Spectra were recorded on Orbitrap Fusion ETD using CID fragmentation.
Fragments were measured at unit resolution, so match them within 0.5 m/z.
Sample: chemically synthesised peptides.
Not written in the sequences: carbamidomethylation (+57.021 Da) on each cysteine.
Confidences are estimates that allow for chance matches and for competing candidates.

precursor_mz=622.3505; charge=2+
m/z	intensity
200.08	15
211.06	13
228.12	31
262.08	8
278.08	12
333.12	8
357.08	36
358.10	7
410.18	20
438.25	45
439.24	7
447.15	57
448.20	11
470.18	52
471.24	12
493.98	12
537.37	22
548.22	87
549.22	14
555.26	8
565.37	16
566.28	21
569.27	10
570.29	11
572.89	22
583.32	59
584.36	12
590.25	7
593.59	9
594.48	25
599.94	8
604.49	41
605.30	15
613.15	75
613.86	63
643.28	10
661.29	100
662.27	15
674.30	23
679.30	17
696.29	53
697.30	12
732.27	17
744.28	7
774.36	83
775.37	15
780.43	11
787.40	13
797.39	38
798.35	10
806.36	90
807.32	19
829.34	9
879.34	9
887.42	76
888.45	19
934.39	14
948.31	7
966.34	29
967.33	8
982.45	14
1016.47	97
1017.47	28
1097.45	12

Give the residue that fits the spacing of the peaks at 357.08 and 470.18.
The gap equals 113.10 and corresponds to leucine or isoleucine (L/I), which has a residue mass of 113.08.

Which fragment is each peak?
200.08 -> a_2, 211.06 -> b_2-NH3, 228.12 -> b_2, 262.08 -> y_2, 333.12 -> y_3, 357.08 -> b_3, 358.10 -> b_3 isotope, 447.15 -> y_4, 448.20 -> y_4 isotope, 470.18 -> b_4, 471.24 -> b_4 isotope, 548.22 -> y_5, 549.22 -> y_5 isotope, 555.26 -> a_5, 565.37 -> y_10 2+ or b_5-H2O, 566.28 -> b_5-NH3, 583.32 -> b_5, 584.36 -> b_5 isotope, 613.15 -> precursor-H2O 2+, 643.28 -> y_6-H2O, 661.29 -> y_6, 662.27 -> y_6 isotope, 679.30 -> b_6-NH3, 696.29 -> b_6, 697.30 -> b_6 isotope, 774.36 -> y_7, 775.37 -> y_7 isotope, 780.43 -> b_7-NH3, 797.39 -> b_7, 798.35 -> b_7 isotope, 887.42 -> y_8, 888.45 -> y_8 isotope, 982.45 -> b_9, 1016.47 -> y_9, 1017.47 -> y_9 isotope, 1097.45 -> b_10

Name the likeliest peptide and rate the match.
NLELLLTNADK
Match confidence: 99%

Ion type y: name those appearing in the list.
y2, y3, y4, y5, y6, y7, y8 and y9.

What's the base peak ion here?
mz=661.29; ion=y_6; description=the last 6 residues (LTNADK), charge 1+

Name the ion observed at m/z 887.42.
Peak m/z 887.42 -> y_8: the last 8 residues (LLLTNADK), charge 1+.